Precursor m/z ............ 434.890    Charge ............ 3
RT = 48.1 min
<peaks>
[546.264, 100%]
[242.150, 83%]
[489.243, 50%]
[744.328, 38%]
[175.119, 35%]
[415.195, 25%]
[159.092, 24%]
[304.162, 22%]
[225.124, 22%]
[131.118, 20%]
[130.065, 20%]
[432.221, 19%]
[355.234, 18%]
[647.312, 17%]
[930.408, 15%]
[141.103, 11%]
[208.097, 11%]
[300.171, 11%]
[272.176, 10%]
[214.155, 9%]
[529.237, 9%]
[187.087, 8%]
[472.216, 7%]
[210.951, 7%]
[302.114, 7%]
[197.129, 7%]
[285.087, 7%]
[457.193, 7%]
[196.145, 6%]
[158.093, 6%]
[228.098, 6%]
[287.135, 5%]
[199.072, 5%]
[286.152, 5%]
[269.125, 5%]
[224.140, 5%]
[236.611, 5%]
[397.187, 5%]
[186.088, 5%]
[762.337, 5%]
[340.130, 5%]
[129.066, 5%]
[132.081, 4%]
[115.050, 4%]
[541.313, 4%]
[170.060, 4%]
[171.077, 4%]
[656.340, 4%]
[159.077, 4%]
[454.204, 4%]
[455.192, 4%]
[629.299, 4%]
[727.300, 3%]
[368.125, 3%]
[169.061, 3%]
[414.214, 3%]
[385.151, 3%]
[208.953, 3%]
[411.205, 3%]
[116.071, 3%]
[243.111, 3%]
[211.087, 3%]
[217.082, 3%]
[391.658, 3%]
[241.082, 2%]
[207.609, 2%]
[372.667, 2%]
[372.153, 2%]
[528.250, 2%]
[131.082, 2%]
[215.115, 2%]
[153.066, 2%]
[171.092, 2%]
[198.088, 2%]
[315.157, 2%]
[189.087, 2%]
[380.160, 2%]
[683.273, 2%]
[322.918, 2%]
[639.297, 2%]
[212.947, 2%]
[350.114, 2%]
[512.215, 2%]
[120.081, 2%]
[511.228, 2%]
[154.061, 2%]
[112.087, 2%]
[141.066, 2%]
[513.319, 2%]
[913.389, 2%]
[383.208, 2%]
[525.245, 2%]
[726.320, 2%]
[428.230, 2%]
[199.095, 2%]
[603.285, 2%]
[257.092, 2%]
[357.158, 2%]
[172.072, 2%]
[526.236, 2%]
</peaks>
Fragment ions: 175.119: y1 +R; 304.162: y2 +E; 432.221: y3 +Q; 489.243: y4 +G; 546.264: y5 +G; 647.312: y6 +T; 762.337: y7 +D; 242.150: b2 +LQ; 355.234: b3 +I; 541.313: b4 +W; 656.340: b5 +D; 158.093: y1-17; 286.152: y2-18; 287.135: y2-17; 414.214: y3-18; 415.195: y3-17; 207.609: y3-18(2+); 472.216: y4-17; 236.611: y4-17(2+); 528.250: y5-18; 529.237: y5-17; 629.299: y6-18; 315.157: y6-18(2+); 744.328: y7-18; 372.667: y7-18(2+); 930.408: y8-18; 224.140: b2-18; 225.124: b2-17; 214.155: a2; 513.319: a4; 115.050: internal GG; 131.082: internal TG-28; 141.066: internal TG-18; 159.077: internal TG; 186.088: internal GQ; 189.087: internal DT-28; 199.072: internal DT-18; 217.082: internal DT; 243.111: internal GGQ; 272.176: internal IW-28; 300.171: internal IW; 302.114: internal WD; 372.153: internal GGQE; 428.230: internal QIW; 112.087: imm R-17; 159.092: imm W
Top hit: LQIWDTGGQER, probability 0.90
Intensity explained: 73%

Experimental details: Organism of origin: Homo sapiens. Enzyme used for proteolysis: trypsin. Precursor fragmentation: HCD.